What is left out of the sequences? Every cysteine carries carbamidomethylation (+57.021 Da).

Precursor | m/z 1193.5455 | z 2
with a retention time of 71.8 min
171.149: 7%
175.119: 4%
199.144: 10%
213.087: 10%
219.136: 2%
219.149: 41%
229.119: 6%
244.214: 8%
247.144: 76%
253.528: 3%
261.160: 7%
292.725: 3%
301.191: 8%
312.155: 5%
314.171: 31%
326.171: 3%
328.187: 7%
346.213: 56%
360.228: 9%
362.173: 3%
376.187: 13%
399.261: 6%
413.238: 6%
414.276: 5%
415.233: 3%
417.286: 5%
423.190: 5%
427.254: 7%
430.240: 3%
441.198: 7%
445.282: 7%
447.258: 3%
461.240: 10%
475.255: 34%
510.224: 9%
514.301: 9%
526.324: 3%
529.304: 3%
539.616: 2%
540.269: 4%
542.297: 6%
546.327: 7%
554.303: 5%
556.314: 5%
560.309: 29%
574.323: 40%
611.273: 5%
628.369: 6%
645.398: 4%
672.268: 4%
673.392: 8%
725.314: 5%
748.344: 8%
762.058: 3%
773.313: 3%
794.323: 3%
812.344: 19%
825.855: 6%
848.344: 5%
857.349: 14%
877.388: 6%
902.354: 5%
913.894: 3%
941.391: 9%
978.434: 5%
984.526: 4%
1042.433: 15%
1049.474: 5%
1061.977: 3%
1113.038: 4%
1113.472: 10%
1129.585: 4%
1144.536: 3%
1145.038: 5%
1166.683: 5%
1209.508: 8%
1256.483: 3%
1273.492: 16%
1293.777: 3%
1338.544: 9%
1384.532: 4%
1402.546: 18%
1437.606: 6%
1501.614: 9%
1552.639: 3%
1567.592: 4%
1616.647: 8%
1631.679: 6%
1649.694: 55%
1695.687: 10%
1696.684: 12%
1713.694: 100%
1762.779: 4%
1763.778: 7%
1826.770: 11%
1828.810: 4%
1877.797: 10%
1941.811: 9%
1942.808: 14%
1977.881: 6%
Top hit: FVVVDLPDVECATESNTSM[Oxidation]EK [99%]
Elemental formula: C100H160N24O39S2 | Monoisotopic mass: 2385.0716 Da | Precursor mass error: +2.0 ppm | Cleavages seen: 17 of 20 | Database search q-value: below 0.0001 | Source protein: Long-chain-fatty-acid--CoA ligase, putative (EHI_185240, C4M3Z2) | Residues: 688-708 | Organism: Entamoeba histolytica | Observed mass: 2385.076 Da | Order not shown by the fragments: F1-V2, M19-K21
Ions assigned: 423.19 y3, 510.22 y4, 611.27 y5, 725.31 y6, 812.34 y7, 941.39 y8, 1042.43 y9, 1113.47 y10, 1273.49 y11, 1402.55 y12, 1501.61 y13, 1616.65 y14, 1713.69 y15, 857.35 y15^2, 1826.77 y16, 913.89 y16^2, 1941.81 y17, 247.14 b2, 346.21 b3, 445.28 b4, 560.31 b5, 673.39 b6, 748.34 y7-64, 877.39 y8-64, 978.43 y9-64, 1049.47 y10-64, 1209.51 y11-64, 1256.48 y11-17, 1338.54 y12-64, 1384.53 y12-18, 1552.64 y14-64, 1649.69 y15-64, 1695.69 y15-18, 848.34 y15-18^2, 1762.78 y16-64, 1877.80 y17-64, 542.30 b5-18, 219.15 a2, 417.29 a4, 645.40 a6, 171.15 VV-28 internal, 199.14 VV internal, 213.09 PD internal, 229.12 DL internal, 312.16 PDV internal, 314.17 VVD internal, 326.17 DLP internal, 328.19 VDL internal, 413.24 VVVD internal, 427.25 VVDL internal, 441.20 DLPD internal, 672.27 PDVECA internal, 1696.68 y15-18+i, 1763.78 y16-64+i, 1942.81 y17+i

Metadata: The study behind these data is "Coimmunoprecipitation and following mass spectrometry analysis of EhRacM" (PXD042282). Species sampled: Entamoeba histolytica HM-1:IMSS. Sample conditions: strain: HM-1:IMSS; material: trophozoites; genotype: HA-EhRacM overexpression; treatment: DSP crosslinking; medium: BIS medium; extract: anti-HA co-immunoprecipitation eluate. The protease here was trypsin. Spectra from Orbitrap Fusion Lumos.